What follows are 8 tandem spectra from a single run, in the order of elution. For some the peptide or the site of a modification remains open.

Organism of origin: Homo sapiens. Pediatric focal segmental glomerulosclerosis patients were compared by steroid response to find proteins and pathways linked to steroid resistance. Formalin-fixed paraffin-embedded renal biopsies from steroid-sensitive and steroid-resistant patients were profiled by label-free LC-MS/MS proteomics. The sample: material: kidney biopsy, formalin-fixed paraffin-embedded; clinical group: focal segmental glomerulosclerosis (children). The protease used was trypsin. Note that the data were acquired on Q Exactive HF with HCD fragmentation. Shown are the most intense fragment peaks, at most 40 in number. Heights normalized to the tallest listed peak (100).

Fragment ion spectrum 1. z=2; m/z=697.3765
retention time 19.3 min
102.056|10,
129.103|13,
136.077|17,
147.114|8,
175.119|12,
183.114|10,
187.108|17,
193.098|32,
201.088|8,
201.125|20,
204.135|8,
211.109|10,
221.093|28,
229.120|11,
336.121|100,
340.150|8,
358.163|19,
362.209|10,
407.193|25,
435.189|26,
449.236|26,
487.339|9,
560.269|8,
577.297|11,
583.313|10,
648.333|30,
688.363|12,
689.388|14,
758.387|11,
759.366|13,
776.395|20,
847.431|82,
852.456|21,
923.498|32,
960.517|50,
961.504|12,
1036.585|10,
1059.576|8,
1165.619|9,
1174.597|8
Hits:
  EVEIAYSDVAK[+14.0157]R	0.85
  something unlisted	0.15
Labelled peaks: y1 at 175.119, y4 at 487.339, y6 at 689.388, y7 at 852.456, y8 at 923.498, y9 at 1036.585, y10 at 1165.619, y10^2 at 583.313, b2 at 229.120, b3 at 358.163, b2-H2O at 211.109, b3-H2O at 340.150, a1 at 102.056, a2 at 201.125, precursor-H2O^2 at 688.363, imm Y at 136.077

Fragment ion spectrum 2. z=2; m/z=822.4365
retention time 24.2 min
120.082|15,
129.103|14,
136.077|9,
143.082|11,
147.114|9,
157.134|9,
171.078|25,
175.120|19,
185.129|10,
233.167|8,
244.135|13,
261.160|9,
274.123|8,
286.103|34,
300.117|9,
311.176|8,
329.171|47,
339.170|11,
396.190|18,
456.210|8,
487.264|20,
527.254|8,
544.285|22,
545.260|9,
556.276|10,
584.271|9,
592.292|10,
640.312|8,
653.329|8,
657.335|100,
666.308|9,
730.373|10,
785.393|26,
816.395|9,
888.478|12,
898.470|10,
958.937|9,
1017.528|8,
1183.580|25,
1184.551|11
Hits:
  ALEEALEAK[+14.0157]EELER	0.20
  ALEEALEAKE[+14.0157]ELER	0.05
  ALEEALEAKEE[+14.0157]LER	0.05
  ALEEALEAKEELE[+14.0157]R	0.05
  something unlisted	0.65
Labelled peaks (first sequence): y1 at 175.120, y7 at 888.478, y8 at 1017.528, y12^2 at 730.373, b2 at 185.129, y11-NH3^2 at 657.335, a2 at 157.134

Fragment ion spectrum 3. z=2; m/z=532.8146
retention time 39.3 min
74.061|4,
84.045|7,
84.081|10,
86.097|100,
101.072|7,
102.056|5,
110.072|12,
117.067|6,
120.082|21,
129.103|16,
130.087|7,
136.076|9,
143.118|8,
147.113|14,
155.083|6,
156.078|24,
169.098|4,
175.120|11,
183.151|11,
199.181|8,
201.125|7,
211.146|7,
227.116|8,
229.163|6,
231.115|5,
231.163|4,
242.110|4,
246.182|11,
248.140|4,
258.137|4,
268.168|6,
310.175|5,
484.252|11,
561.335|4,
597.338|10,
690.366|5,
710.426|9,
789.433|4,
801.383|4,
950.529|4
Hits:
  PGSLPLLPDR	0.40
  LPGSLPPDLR	0.20
  something unlisted	0.40
Labelled peaks (first sequence): y1 at 175.120, y6 at 710.426, b2 at 155.083, b3 at 242.110, y9-NH3 at 950.529, imm L/I at 86.097

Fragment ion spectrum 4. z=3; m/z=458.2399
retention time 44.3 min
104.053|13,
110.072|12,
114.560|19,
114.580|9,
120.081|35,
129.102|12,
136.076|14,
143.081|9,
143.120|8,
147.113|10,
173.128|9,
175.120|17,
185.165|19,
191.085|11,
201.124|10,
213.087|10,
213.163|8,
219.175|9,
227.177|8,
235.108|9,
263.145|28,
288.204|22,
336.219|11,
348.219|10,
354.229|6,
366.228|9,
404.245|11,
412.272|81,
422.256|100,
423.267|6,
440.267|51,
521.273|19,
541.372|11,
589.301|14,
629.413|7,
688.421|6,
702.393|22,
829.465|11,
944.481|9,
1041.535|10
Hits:
  ISMPDFDLH[+57.0215]LK	0.65
  ISMPDFD[+57.0215]LHLK	0.05
  something unlisted	0.30
Labelled peaks (first sequence): y1 at 147.113, y6 at 829.465, y7 at 944.481, y8 at 1041.535, y8^2 at 521.273, b2 at 201.124, y1-H2O at 129.102, a2 at 173.128, imm M at 104.053, imm H at 110.072, imm F at 120.081

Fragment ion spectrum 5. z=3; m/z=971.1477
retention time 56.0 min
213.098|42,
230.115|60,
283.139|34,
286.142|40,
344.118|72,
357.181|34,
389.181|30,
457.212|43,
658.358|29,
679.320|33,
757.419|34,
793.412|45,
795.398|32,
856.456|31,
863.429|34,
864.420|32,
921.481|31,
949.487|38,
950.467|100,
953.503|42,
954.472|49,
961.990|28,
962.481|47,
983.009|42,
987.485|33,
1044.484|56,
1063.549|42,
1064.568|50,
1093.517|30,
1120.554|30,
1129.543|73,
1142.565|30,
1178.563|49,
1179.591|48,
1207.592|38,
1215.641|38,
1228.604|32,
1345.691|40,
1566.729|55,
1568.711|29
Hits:
  NNDLVVAVNGESVETLDH[+57.0215]DSVVEMIR	0.20
  NNDLVVAVNGESVETLDHDSVVEM[+57.0215]IR	0.05
  something unlisted	0.75
Labelled peaks (first sequence): y9 at 1142.565, y19^2 at 1093.517, y21^2 at 1178.563, b3 at 344.118, b4 at 457.212, b9-H2O at 921.481

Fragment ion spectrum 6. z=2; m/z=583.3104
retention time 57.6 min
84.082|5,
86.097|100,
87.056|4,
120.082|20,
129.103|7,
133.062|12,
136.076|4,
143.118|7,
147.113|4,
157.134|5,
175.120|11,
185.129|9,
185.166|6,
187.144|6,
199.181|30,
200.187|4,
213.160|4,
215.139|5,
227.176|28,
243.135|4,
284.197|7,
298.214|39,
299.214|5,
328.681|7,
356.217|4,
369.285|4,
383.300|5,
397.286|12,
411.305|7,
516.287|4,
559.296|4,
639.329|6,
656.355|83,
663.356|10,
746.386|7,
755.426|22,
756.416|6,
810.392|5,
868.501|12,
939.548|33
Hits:
  [+27.9949]-ITLM[+15.9949]FNNLR	0.65
  something unlisted	0.35
Labelled peaks: y1 at 175.120, y4 at 516.287, y5 at 663.356, y6 at 810.392, b2 at 243.135, b3 at 356.217, a2 at 215.139, imm L/I at 86.097, imm N at 87.056, imm F at 120.082

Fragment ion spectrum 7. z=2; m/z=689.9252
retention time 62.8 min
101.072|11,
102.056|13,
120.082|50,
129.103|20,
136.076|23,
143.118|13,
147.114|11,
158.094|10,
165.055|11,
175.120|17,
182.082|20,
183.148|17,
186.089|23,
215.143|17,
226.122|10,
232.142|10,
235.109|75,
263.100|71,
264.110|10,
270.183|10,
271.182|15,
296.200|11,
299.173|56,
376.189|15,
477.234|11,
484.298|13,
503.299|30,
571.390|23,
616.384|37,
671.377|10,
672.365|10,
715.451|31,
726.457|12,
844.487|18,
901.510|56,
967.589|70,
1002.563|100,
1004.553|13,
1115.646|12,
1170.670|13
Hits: none found

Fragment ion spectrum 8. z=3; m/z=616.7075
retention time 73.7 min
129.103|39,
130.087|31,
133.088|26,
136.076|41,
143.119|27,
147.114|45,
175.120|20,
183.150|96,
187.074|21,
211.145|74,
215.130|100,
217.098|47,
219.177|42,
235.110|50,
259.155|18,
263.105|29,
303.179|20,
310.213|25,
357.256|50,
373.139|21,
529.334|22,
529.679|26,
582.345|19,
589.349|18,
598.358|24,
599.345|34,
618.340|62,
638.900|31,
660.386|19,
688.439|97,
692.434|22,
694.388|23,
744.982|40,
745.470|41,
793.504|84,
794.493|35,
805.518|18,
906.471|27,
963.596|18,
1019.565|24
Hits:
  FDPLVILK[+14.0157]TLSSYPIK	0.80
  something unlisted	0.20
Labelled peaks: y1 at 147.114, y3 at 357.256, y6 at 694.388, y10^2 at 582.345, y11^2 at 638.900, y12^2 at 688.439, y13^2 at 744.982, y14^2 at 793.504, b2 at 263.105, y1-H2O at 129.103, y1-NH3 at 130.087, y5-H2O at 589.349, a2 at 235.110, int PLV at 310.213, imm Y at 136.076